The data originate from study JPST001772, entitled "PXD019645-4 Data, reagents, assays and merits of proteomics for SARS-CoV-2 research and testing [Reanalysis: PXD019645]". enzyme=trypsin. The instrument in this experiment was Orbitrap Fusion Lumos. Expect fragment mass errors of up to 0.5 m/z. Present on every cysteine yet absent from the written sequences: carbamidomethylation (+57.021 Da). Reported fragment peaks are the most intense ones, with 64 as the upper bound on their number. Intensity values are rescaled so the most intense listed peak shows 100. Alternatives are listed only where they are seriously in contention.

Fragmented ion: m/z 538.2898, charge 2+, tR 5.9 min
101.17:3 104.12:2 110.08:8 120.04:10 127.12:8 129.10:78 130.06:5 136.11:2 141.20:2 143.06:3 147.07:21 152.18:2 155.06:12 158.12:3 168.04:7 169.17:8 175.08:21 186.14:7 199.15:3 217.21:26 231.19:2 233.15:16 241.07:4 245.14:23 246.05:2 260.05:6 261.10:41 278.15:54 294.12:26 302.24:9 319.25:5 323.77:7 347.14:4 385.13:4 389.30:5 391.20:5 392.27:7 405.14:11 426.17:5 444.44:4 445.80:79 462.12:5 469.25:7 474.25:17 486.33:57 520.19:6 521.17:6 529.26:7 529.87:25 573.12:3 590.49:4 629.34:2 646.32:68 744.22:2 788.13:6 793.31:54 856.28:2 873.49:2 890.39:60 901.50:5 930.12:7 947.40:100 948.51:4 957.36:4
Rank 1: KGPFCPTLR
Probability: 99%
Modifications: only the fixed ones
Molecular formula: C48H78N14O12S
Precursor mass error: +0.6 ppm
Cleavages seen: 7 of 8
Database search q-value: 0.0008
Stretches of unproven order: T7-L8
Peak identities:
101.17 3 a1
104.12 2 ?
110.08 8 ?
120.04 10 imm(F)
127.12 8 ?
129.10 78 ?
130.06 5 ?
136.11 2 ?
141.20 2 ?
143.06 3 ?
147.07 21 ?
152.18 2 ?
155.06 12 ?
158.12 3 ?
168.04 7 b2-18
169.17 8 b2-17
175.08 21 y1
186.14 7 b2
199.15 3 ?
217.21 26 ?
231.19 2 ?
233.15 16 ?
241.07 4 ?
245.14 23 ?
246.05 2 ?
260.05 6 ?
261.10 41 ?
278.15 54 ?
294.12 26 ?
302.24 9 ?
319.25 5 ?
323.77 7 y5^2
347.14 4 ?
385.13 4 ?
389.30 5 y3
391.20 5 ?
392.27 7 ?
405.14 11 ?
426.17 5 ?
444.44 4 ?
445.80 79 y7^2
462.12 5 ?
469.25 7 y4-17
474.25 17 y8^2
486.33 57 y4
520.19 6 ?
521.17 6 ?
529.26 7 prec-18^2
529.87 25 ?
573.12 3 b5-17
590.49 4 ?
629.34 2 y5-17
646.32 68 y5
744.22 2 ?
788.13 6 ?
793.31 54 y6
856.28 2 ?
873.49 2 ?
890.39 60 y7
901.50 5 b8
930.12 7 ?
947.40 100 y8
948.51 4 y8+i
957.36 4 ?